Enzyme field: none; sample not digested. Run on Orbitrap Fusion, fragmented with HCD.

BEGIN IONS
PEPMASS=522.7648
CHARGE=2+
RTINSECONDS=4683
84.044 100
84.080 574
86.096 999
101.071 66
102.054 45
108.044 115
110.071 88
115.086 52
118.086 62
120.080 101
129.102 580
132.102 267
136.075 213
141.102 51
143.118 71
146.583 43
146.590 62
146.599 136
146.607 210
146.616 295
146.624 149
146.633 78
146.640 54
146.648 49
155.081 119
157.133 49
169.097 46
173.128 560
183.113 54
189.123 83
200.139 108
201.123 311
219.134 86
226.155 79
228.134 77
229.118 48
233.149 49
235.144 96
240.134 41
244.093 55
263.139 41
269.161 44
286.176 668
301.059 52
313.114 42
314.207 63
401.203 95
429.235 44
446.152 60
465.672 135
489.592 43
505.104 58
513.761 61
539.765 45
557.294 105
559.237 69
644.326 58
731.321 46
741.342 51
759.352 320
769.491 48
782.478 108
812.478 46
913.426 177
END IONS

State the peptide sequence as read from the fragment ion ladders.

The uncharged mass of the precursor at m/z 522.7648 (2+) is 1043.515 Da.

y ions: C-terminus first, starting mass water plus a proton (19.018):
y1 132.102: +113.084 = L/I
y2 189.123: +57.021 = G
y3 286.176: +97.053 = P
y4 401.203: +115.027 = D
y? 731.321: +330.118 = an unread stretch
From the final y ion to the full peptide (MH+): 313.20 = an unread stretch

b fragments, read from the N-terminus, starting with one proton (1.007):
b2 201.123: +200.116 = perhaps L/I + S, or T + V (order unknown)
b3 314.207: +113.084 = L/I
b4 429.235: +115.028 = D
b5 557.294: +128.059 = Q
b6 644.326: +87.032 = S
b7 759.352: +115.026 = D
b9 913.426: +154.074 = perhaps G + P (order unknown)
Delta mass, final b ion to full peptide (MH+ minus water): 113.09 = L/I

Partial sequence: [gap 200.116]LDQSDPGL. L = Leu or Ile.

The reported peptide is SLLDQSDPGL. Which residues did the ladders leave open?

200.116: SL, 200.116 by calculation
Total: 1043.514 Da calculated, 1043.515 Da from the precursor.

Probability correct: 0.99
Identified fragments: 132.102 = y1 +L, 189.123 = y2 +G, 286.176 = y3 +P, 401.203 = y4 +D, 731.321 = y7 +DQS, 201.123 = b2 +SL, 314.207 = b3 +L, 429.235 = b4 +D, 557.294 = b5 +Q, 644.326 = b6 +S, 759.352 = b7 +D, 913.426 = b9 +PG, 183.113 = b2-H2O, 741.342 = b7-H2O, 173.128 = a2, 513.761 = prec-H2O^2, 155.081 = PG internal, 229.118 = LD internal, 244.093 = DQ internal, 446.152 = DQSD internal, 84.044 = Imm-Q-NH3, 86.096 = Imm-L/I, 101.071 = Imm-Q